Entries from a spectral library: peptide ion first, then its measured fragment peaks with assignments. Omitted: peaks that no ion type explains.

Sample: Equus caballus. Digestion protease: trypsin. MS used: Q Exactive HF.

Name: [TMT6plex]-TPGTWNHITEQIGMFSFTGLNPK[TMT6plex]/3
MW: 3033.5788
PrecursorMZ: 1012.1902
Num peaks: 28
110.072 675 imm. H
159.092 64 imm. W
230.170 356 whole tag
331.218 207 b1
376.275 181 y1
473.328 999 y2
512.265 417 b7++
568.807 174 b8++
586.339 120 b4
587.372 250 y3
619.330 134 b9++
674.845 68 b10-H2O++
683.852 142 b10++
747.881 172 b11++
748.382 201 b11++ 13C
757.477 150 y5
772.419 127 b5
832.935 116 b13++
833.435 139 b13++ 13C
858.523 126 y6
886.462 489 b6
1005.593 92 y7
1023.522 175 b7
1092.628 115 y8
1136.602 65 b8
1239.688 75 y9
1427.757 81 y11
1428.754 93 y11 13C
How sure: 0.99

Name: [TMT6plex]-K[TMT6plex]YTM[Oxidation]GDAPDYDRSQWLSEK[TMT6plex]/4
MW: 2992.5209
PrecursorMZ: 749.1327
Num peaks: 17
159.092 73 imm. W
230.170 588 whole tag
376.275 215 y1
426.272 74 b3++
505.320 90 y2
585.815 81 b6++
592.349 118 y3
631.857 112 y8++
705.434 110 y4
727.373 61 b9++
733.138 793 precursor-CH4SO++++
733.388 999 precursor-CH4SO++++ 13C
733.639 797 precursor-CH4SO++++ 13C2
770.901 215 y10++
876.941 83 y12++
912.459 194 y13++
1106.618 71 b6-CH4SO
How sure: 0.99

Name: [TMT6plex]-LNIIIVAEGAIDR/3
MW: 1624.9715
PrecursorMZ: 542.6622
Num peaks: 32
143.118 52 int. VA-CO
158.092 44 y1-NH3
171.113 53 int. VA
173.092 45 int. AE-CO
175.119 400 y1
185.165 48 int. IV-CO
201.087 57 int. AE
213.160 41 int. IV
229.118 44 int. ID
230.170 75 whole tag
258.108 98 int. AEG
273.119 108 y2-NH3
290.146 50 y2
329.145 65 int. AEGA
343.254 94 b1
386.203 37 y3-NH3
403.230 58 y3
429.302 35 a2
457.297 586 b2
474.267 50 y4
514.261 26 y5-NH3
531.289 407 y5
570.381 999 b3
642.320 46 y6-H2O
655.469 51 a4
660.331 214 y6
683.465 740 b4
731.368 411 y7
796.549 319 b5
830.436 231 y8
895.618 30 b6
943.521 145 y9
How sure: 0.99